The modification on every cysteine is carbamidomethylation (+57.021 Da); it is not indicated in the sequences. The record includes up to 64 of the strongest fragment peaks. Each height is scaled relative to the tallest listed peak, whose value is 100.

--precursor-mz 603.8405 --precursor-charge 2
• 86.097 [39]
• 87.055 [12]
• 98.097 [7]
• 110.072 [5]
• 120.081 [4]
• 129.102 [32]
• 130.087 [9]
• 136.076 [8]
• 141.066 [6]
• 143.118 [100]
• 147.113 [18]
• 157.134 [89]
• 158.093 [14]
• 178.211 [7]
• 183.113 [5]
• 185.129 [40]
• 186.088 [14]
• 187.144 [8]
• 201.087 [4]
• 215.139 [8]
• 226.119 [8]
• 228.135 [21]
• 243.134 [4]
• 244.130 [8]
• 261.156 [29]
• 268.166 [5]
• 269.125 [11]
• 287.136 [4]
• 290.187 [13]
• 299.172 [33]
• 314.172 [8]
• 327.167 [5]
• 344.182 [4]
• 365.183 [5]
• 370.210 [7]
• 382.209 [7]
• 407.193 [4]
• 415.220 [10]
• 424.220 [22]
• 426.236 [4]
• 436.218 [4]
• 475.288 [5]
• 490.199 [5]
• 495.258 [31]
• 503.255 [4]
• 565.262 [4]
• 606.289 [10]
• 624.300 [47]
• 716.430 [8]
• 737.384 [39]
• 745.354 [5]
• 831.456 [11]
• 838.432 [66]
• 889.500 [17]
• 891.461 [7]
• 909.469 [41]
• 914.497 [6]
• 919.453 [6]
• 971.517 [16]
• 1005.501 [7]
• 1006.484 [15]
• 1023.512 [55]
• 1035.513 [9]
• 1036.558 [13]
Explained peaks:
86.097	L/I immonium
87.055	N immonium
120.081	F immonium
129.102	y1-H2O
130.087	y1-NH3
147.113	y1
226.119	b2-H2O
244.130	b2
261.156	y2
495.258	y4
737.384	y6
Suggested sequence: KN(deam)ILEIFSNK, 0.90; alternatively KN(deam)ILIEFSNK, 0.05
Two adjacent residues could be the other way round.
Modified residues: deamidation on N2 | Explained intensity: 21% | Measured neutral mass: 1205.666 Da

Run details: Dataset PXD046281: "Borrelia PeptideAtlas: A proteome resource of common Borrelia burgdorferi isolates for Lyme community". The sample originates from Borreliella burgdorferi.